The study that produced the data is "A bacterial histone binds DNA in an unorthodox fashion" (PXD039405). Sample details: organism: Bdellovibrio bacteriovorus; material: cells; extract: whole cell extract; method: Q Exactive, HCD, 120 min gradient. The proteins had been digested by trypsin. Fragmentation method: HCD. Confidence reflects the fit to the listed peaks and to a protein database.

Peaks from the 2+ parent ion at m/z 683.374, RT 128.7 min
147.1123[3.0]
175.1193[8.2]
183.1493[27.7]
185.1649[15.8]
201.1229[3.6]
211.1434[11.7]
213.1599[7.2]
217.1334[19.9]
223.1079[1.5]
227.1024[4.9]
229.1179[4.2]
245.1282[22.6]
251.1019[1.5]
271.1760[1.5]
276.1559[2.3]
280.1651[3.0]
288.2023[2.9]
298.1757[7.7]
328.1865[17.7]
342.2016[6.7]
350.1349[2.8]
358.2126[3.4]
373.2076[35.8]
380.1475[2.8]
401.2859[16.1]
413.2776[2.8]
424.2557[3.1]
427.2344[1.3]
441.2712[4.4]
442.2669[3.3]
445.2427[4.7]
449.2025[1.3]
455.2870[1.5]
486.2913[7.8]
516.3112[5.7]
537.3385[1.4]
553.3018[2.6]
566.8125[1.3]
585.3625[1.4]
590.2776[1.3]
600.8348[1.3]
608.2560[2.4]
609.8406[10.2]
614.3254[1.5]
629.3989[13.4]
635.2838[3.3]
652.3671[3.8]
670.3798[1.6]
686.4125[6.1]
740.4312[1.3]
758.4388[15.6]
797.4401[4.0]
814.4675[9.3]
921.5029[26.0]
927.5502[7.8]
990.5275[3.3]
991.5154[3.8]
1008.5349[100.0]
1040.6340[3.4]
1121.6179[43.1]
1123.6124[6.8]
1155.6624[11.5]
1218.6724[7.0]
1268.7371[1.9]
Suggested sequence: FPISYEIDILR (prob. 99%)
Modified residues: none | Molecular formula: C65H100N14O18 | Monoisotopic mass: 1364.7340 Da | Bond coverage: 10 of 10 | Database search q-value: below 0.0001 | Protein: NADH-quinone oxidoreductase subunit I (nuoI, Q6MIR9)
Interpreted peaks: 175.1193 y1, 183.1493 int. PI-CO, 201.1229 int. IS, 211.1434 int. PI, 217.1334 a2, 223.1079 int. SY-CO, 229.1179 int. ID, 245.1282 b2, 251.1019 int. SY, 271.1760 y2-NH3, 280.1651 int. PIS-H2O, 288.2023 y2, 298.1757 int. PIS, 342.2016 int. IDI, 358.2126 b3, 380.1475 int. SYE, 401.2859 y3, 427.2344 b4-H2O, 445.2427 b4, 455.2870 int. IDIL, 516.3112 y4, 590.2776 int. PISYE, 600.8348 y10-H2O++, 609.8406 y10++, 629.3989 y5, 740.4312 y6-H2O, 758.4388 y6, 921.5029 y7, 990.5275 y8-H2O, 991.5154 y8-NH3, 1008.5349 y8, 1121.6179 y9, 1218.6724 y10